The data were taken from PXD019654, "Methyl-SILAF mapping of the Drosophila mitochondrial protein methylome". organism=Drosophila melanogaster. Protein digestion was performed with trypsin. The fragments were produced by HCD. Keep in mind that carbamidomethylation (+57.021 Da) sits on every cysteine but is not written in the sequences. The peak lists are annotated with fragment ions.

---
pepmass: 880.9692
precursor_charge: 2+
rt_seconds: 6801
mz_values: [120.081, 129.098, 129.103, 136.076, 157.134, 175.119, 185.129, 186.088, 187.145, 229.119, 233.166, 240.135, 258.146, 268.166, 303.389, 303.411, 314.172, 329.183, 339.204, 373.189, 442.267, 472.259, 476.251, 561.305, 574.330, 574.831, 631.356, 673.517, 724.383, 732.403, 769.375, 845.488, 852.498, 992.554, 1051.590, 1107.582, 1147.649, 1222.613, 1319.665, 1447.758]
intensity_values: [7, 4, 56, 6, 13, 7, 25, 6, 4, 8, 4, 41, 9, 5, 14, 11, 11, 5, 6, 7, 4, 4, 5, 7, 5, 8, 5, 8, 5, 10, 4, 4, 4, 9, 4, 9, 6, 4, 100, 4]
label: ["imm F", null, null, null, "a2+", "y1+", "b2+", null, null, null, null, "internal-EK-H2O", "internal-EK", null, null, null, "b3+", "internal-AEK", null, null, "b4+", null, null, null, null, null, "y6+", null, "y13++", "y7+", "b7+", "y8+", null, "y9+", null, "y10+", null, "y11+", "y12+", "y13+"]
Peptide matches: {"IAEKPDDFLTALNSAR": "99%"}
Calculated monoisotopic mass: 1759.9105 Da; Precursor error: +7.6 ppm; Cleavages seen: 10 of 15; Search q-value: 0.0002; Protein: GM14617p (Mccc1, Q9V9T5); Protein's organism: Drosophila melanogaster; Order not shown by the fragments: I1-A2, A11-A15